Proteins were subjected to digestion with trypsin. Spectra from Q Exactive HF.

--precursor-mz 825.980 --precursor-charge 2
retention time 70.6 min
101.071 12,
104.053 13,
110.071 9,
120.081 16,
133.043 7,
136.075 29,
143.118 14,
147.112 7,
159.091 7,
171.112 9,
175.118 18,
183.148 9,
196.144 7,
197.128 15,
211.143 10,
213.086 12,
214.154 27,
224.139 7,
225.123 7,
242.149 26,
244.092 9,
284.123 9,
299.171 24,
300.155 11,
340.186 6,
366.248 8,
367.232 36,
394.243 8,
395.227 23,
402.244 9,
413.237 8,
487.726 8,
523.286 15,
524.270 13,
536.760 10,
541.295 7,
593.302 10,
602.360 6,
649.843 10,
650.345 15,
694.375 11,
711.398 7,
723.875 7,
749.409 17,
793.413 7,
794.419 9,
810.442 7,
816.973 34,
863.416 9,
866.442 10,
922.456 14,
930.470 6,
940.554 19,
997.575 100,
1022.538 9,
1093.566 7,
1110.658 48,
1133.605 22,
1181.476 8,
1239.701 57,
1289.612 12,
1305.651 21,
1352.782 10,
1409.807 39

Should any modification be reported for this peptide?
Nope.

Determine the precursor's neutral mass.
1649.945 Da, the result of (m/z minus 1.00728) times 2.

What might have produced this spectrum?
QLGIELGLPQSIVQR [0.99]

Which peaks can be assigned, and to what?
101.071 is a_1, 143.118 is int(LG-CO), 171.112 is int(LG), 175.118 is y_1, 183.148 is int(LP-CO), 211.143 is int(LP), 214.154 is a_2, 224.139 is b_2-H2O, 225.123 is b_2-NH3, 242.149 is b_2, 299.171 is b_3, 300.155 is int(GIE), 394.243 is b_4-H2O, 395.227 is b_4-NH3, 402.244 is y_3, 413.237 is int(LGIE), 523.286 is b_5-H2O, 524.270 is b_5-NH3, 541.295 is b_5, 602.360 is y_5, 694.375 is b_7-NH3, 711.398 is b_7, 810.442 is y_7-NH3, 816.973 is precursor-H2O 2+, 940.554 is y_8, 997.575 is y_9, 1110.658 is y_10, 1239.701 is y_11, 1352.782 is y_12, 1409.807 is y_13

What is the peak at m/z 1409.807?
m/z 1409.807: y_13, the last 13 residues (GIELGLPQSIVQR), charge 1+.